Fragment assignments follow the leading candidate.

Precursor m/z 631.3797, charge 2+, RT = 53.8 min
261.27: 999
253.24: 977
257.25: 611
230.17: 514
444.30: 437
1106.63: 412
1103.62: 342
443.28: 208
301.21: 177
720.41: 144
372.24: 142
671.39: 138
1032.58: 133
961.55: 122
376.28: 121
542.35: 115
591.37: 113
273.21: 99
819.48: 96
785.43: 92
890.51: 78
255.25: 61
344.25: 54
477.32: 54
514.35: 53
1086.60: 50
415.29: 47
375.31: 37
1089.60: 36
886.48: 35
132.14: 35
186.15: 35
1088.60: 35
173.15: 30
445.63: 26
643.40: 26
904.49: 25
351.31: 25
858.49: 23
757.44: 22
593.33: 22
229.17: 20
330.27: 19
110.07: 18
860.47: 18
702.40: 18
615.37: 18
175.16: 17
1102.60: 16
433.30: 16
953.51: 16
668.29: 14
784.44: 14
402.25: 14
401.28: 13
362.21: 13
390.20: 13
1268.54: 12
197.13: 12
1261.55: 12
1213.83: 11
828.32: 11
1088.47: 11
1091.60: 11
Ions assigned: cleaved tag = 230.17; a1 = 273.21; b1 = 301.21; a2 = 344.25; b2 = 372.24; y1 = 376.28; a3 = 415.29; b3 = 443.28; y2 = 477.32; a4 = 514.35; b4 = 542.35; y3 = 591.37; a5 = 643.40; b5 = 671.39; y4-H2O = 702.40; y4 = 720.41; a6 = 757.44; b6 = 785.43; y5 = 819.48; a7 = 858.49; b7 = 886.48; y6 = 890.51; y7 = 961.55
Likeliest peptide: [+229.1629]-AAAVENTK[+229.1629]
Match confidence: 0.99
Formula: C49[13C]8H98N12[15N]2O17
Calculated monoisotopic mass: 1260.7443 Da
Intensity explained: 35%
Cleavages seen: 7 of 7

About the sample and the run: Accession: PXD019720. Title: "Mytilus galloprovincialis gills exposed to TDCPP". Taxonomy: Mytilus galloprovincialis. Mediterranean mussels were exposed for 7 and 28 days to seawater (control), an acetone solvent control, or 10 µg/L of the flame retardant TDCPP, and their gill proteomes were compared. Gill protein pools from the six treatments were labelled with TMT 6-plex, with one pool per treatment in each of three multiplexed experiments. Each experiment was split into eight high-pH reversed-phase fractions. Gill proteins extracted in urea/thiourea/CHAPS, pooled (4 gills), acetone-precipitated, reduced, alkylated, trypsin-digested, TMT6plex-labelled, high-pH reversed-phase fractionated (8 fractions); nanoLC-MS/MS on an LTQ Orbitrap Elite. Recorded for this sample: run type: fraction series; material: gills; mixed conditions: control, solvent control (acetone) and TDCPP 10 µg/L at 7 and 28 days; extract: high pH reversed-phase peptide fraction; fraction: fraction 4. The protease used was trypsin. Mass spectrometer used: LTQ Orbitrap Elite.